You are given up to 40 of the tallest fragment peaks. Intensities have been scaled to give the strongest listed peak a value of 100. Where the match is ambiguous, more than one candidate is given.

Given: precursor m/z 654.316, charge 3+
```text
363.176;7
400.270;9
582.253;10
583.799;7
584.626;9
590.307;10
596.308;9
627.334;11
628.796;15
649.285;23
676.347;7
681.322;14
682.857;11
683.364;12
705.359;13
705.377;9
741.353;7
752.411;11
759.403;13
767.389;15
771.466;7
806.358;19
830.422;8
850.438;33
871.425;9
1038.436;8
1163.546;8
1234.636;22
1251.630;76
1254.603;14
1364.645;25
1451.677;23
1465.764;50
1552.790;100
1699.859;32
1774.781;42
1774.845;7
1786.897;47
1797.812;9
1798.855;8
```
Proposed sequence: SSSFSTLPC[+57.0215]SHPLC[+57.0215]KPR
Assignment confidence: 0.75
Observed mass: 1959.926 Da
Peak labels:
mz,ion
1552.790,y13
1251.630,y10
1465.764,y12
1786.897,y15
850.438,y14(2+)
1699.859,y14
683.364,y11(2+) M+1
682.857,y11(2+)
400.270,y3

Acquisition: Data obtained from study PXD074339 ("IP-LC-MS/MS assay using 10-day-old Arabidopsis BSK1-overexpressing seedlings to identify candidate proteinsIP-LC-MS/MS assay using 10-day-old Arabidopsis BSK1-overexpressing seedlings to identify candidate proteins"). The sample is from Arabidopsis thaliana. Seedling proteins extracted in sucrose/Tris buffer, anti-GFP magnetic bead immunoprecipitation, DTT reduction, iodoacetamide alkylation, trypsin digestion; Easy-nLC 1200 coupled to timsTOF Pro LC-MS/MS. Conditions of this sample: material: seedlings; time: 10 days; extract: anti-GFP immunoprecipitation. Peptides were generated by digestion with trypsin. Instrument: timsTOF Pro; fragmentation: CID.